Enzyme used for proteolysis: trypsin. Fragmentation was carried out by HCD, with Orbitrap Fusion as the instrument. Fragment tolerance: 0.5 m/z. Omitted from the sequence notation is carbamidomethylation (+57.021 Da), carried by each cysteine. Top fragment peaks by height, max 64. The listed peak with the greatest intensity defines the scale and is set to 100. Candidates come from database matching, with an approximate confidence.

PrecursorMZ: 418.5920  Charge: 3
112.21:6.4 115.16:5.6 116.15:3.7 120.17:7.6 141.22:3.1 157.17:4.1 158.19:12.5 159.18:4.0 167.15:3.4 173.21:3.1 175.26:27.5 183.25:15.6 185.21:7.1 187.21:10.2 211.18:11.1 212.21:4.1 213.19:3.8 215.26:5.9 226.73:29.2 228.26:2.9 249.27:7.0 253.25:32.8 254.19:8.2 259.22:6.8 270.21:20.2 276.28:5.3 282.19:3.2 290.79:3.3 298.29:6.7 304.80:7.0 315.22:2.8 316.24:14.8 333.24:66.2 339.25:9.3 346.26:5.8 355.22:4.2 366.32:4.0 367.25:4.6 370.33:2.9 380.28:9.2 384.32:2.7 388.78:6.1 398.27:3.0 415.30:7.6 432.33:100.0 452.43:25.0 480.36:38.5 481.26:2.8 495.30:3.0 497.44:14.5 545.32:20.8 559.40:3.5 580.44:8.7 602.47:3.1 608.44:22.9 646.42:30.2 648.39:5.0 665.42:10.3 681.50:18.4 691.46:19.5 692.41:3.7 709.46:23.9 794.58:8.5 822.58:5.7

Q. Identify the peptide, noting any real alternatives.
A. {"LRPIQTLVGTR": 0.99}

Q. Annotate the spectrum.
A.
y2 +TR	276.28
y3 +G	333.24
y3 2+	167.15
y4 +V	432.33
y5 +L	545.32
y6 +T	646.42
b2 +LR	270.21
b3 +P	367.25
b4 +I	480.36
b5 +Q	608.44
b5 2+	304.80
b6 +T	709.46
b6 2+	355.22
b7 +L	822.58
y1-H2O	157.17
y2-NH3	259.22
y3-NH3	316.24
y4-NH3	415.30
b2-NH3	253.25
b6-H2O	691.46
a3	339.25
y1-NH3 or y3-H2O 2+	158.19
y1 or b3-H2O 2+	175.26
b8-H2O 2+ or a4	452.43
b4 isotope	481.26

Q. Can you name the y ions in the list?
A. y2, y3, y4, y5 and y6.

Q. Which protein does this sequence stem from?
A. Beta-mannosidase (AB1Y20_002915, A0AB34JBR4), residues 131 to 141.

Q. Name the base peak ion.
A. m/z 432.33 is due to y4, that is, the last 4 residues (VGTR), charge 1+.

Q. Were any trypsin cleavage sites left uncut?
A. Zero.